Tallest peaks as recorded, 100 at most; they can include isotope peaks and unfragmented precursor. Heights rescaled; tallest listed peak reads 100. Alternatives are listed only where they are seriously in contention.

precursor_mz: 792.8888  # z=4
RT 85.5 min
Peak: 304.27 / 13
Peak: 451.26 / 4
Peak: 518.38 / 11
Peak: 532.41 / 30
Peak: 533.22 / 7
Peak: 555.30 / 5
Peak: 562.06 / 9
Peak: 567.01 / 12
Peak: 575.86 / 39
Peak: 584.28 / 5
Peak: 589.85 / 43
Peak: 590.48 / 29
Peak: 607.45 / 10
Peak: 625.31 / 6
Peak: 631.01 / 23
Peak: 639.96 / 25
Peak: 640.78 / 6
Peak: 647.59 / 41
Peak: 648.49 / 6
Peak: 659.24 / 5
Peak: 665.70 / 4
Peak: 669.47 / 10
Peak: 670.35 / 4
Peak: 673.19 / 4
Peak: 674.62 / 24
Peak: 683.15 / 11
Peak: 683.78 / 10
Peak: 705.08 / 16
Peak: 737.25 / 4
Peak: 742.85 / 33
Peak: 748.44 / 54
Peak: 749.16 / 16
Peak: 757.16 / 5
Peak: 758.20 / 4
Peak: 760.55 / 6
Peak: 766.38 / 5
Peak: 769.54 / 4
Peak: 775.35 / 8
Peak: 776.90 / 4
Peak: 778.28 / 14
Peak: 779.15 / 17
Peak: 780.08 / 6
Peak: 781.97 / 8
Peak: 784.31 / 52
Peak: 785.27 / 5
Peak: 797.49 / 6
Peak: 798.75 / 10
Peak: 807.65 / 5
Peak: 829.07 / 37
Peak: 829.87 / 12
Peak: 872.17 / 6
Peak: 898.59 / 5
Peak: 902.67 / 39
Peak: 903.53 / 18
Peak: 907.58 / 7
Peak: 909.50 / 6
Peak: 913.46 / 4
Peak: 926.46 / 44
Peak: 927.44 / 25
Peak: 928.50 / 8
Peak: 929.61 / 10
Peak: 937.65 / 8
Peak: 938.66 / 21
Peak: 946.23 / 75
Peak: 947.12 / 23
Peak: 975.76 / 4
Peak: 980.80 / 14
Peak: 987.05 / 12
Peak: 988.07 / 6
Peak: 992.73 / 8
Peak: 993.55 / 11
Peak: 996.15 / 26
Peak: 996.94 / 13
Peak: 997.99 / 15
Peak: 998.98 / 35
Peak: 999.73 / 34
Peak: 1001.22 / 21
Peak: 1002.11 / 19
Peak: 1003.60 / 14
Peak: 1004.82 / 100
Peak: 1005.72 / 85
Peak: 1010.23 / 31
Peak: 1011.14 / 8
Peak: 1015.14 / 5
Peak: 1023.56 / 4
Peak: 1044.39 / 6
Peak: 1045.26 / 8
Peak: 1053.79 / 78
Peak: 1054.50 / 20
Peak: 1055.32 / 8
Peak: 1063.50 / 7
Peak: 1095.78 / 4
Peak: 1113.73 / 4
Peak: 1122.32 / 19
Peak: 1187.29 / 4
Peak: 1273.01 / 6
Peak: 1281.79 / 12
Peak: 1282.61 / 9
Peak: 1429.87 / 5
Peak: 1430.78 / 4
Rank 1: [TMTpro]-SYNQEHSQSFTFDDAQQEDRK[TMTpro] 0.99
Modified residues: a TMTpro tag on the N-terminus and a TMTpro tag on K21; Mass error: +6.9 ppm; Explained intensity: 45%; Backbone bonds with an ion: 16 of 20; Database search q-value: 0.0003; Protein: Chaperone Ric-8A (RIC8A, Q9NPQ8); Protein positions: 24-44; Organism: Homo sapiens; Stretches of unproven order: S1-Y2, A15-Q16, Q17-D19
Explained peaks: y2++ 304.27, y1 451.26, b6++ 532.41, b2 555.30, b7++ 575.86, y7++ 589.85, y2 607.45, y13+++ or b8-H2O++ 631.01, b8++ 639.96, y8++ 647.59, b3 669.47, b3 13C 670.35, y9++ 705.08, y10++ 778.28, b4 797.49, b11++ 807.65, y11++ 829.07, y12++ 902.67, b5-NH3 909.50, b5 926.46, b5 13C 927.44, b13-H2O++ 929.61, b13++ 938.66, y13++ 946.23, b14-H2O++ 987.05, b14++ 996.15, y14-H2O++ 1001.22, y14++ 1010.23, y15++ 1053.79, b6 1063.50, b16++ 1095.78, y16++ 1122.32, b19++ 1281.79

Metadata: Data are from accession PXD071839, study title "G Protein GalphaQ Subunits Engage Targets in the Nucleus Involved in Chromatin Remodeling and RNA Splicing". The origin of the sample is Homo sapiens. Sample conditions: strain: HEK293A; material: cells; extract: streptavidin pulldown of biotinylated proteins; multiplexed conditions: Galphaq(Q209L)-TurboID, Galphaq(wild type)-TurboID, TurboID-CaaX control. Protein digestion was performed with trypsin. Mass spectrometer Orbitrap Fusion, fragmentation CID. Expect fragment mass errors of up to 0.5 m/z.